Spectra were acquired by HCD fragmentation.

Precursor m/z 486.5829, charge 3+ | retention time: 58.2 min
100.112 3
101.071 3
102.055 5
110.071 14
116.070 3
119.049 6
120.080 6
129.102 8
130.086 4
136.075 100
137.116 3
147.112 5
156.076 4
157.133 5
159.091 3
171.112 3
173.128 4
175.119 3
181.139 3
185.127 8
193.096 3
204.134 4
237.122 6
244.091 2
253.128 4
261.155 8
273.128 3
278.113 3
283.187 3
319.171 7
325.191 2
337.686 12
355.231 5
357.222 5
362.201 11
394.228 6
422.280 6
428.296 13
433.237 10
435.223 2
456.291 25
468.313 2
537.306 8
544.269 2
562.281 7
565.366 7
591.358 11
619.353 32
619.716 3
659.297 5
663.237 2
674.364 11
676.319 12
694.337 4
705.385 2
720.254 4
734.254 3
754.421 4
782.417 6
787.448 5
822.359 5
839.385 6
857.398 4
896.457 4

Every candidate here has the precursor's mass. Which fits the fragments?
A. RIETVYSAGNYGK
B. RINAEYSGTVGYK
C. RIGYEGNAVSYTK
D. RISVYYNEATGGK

D, namely RISVYYNEATGGK. Counting the matched b and y ions gives 2 for A, 1 for B, 2 for C and 13 for D.

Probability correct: 0.99
Identified fragments: 136.075 [Y immonium], 619.353 [b5+], 456.291 [b4+], 428.296 [a4+], 676.319 [y7+], 362.201 [y4+], 591.358 [a5+], 433.237 [y5+], 261.155 [y3+], 129.102 [y1-H2O+], 562.281 [y6+], 782.417 [b6+], 839.385 [y8+], 659.297 [y7-NH3+], 102.055 [E immonium], 822.359 [y8-NH3+], 147.112 [y1+], 357.222 [b3+], 130.086 [y1-NH3+], 754.421 [a6+], 204.134 [y2+], 896.457 [b7+], 278.113 [int(YN)], 273.128 [y6-NH3++], 544.269 [y6-H2O+], 244.091 [int(NE)]